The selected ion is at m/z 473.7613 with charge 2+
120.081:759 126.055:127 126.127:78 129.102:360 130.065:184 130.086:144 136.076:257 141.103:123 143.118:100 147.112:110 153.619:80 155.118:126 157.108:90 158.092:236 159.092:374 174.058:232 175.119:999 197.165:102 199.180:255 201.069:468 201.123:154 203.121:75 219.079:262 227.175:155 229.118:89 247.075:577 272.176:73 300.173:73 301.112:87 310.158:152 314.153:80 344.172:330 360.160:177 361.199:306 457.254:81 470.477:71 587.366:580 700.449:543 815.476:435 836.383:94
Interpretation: MDLLLWR
ID confidence: 99%
Modified residues: none | Elemental formula: C44H71N11O10S | Error: -2.7 ppm | Cleavages seen: 5 of 6 | Order not fixed by the main ion series: none
Explained peaks: 157.108 [y1-H2O] | 158.092 [y1-NH3] | 159.092 [imm. W] | 175.119 [y1] | 199.180 [int LL-CO] | 201.123 [int DL-CO] | 219.079 [a2] | 227.175 [int LL] | 229.118 [int DL] | 247.075 [b2] | 272.176 [int LW-CO] | 300.173 [int LW] | 344.172 [y2-NH3] | 360.160 [b3] | 361.199 [y2] | 457.254 [y3-NH3] | 587.366 [y4] | 700.449 [y5] | 815.476 [y6]

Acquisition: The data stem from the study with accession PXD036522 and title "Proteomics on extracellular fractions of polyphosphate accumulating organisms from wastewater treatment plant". Sample details: organism: polyphosphate accumulating organism enrichment (Ca. Accumulibacter, Dechloromonas); material: extracellular polymeric substances of enrichment biomass; treatment: 13C-acetate labelling; medium: mineral medium with acetate and yeast extract; setting: anaerobic-aerobic sequencing batch reactor, end of aerobic phase; extract: alkaline EPS extraction (0.1 M NaOH, 80 °C). Proteolysis was carried out with trypsin. Instrument and fragmentation method: Q Exactive, HCD.